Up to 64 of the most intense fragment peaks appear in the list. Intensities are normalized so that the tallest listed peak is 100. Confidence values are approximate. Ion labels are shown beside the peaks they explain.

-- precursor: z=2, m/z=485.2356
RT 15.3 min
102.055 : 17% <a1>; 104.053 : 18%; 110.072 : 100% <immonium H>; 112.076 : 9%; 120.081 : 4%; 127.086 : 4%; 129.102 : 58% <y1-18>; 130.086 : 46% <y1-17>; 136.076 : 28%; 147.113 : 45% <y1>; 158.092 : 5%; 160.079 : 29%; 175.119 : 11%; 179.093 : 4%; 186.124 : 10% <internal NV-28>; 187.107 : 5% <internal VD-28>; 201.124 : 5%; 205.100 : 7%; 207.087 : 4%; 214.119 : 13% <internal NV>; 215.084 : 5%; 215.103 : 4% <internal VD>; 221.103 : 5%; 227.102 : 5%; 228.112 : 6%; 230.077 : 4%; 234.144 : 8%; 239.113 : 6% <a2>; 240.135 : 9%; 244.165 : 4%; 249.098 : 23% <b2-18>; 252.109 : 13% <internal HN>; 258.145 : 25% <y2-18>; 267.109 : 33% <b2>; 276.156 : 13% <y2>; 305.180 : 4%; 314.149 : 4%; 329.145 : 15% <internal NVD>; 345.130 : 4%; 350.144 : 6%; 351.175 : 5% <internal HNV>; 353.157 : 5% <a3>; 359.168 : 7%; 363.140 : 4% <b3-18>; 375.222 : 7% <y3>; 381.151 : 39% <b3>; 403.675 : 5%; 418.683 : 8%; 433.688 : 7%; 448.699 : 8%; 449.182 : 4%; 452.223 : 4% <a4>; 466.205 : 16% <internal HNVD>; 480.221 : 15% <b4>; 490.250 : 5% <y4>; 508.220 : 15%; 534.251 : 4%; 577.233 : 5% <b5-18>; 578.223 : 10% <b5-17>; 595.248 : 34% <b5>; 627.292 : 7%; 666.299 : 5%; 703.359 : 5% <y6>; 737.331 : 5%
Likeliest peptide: [+42.0106]-SHNVDVEK
Reliability: near certain
Mods: acetylation on the N-terminus; Theoretical neutral mass: 968.4563 Da; Precursor error: +0.3 ppm; Share of listed intensity explained: 69%; Bonds covered: 6 of 7; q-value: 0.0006; Protein: Inositol-1-monophosphatase (Dmel\CG9391, Q7KTW5); Location: 2-9; Order not fixed by the main ion series: S1-H2

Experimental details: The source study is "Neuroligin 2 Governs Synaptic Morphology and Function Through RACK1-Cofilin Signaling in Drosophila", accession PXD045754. organism=Drosophila melanogaster. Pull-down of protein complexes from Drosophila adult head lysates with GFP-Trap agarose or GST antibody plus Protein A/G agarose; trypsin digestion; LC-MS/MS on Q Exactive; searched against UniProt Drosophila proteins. Conditions of this sample: extract: affinity pull-down. Proteolytic enzyme: trypsin. How were the spectra acquired? On Q Exactive, using HCD.